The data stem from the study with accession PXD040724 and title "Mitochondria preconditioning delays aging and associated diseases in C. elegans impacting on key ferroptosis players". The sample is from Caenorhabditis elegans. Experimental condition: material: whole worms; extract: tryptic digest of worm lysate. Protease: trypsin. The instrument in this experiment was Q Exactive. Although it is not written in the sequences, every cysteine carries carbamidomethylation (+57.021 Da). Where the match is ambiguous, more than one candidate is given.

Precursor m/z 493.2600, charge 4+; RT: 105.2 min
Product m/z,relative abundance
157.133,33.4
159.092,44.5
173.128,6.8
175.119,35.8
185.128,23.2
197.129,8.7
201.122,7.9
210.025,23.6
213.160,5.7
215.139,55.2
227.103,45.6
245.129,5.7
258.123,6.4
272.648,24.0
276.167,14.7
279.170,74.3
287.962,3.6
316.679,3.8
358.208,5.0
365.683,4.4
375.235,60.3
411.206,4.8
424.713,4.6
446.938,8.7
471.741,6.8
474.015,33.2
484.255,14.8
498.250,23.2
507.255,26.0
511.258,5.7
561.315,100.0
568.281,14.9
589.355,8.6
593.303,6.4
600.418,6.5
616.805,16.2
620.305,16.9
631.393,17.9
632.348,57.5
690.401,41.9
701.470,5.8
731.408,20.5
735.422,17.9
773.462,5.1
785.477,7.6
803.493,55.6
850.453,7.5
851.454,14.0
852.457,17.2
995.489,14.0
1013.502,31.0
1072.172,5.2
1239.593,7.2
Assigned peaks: 175.119 (y1+); 276.167 (y2+); 375.235 (y3+); 561.315 (y4+); 632.348 (y5+); 316.679 (y5++); 731.408 (y6+); 471.741 (b8++); 1013.502 (b9+); 507.255 (b9++); 1239.593 (b11+); 620.305 (b11++); 358.208 (y3-NH3+); 272.648 (y4-NH3++); 995.489 (b9-H2O+); 498.250 (b9-H2O++); 157.133 (internal IA-CO); 173.128 (internal VT-CO); 185.128 (internal IA); 201.122 (internal VT); 227.103 (internal PE); 258.123 (internal AW); 159.092 (imm W)
Best match: EKTHIADFAPEVAWVTR [secure]
Mods: none; Theoretical neutral mass: 1969.0058 Da; Error: +2.6 ppm; Cleavages seen: 8 of 16; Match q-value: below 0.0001; Source protein: proline--tRNA ligase (pars-1, Q22620); Location: 165-181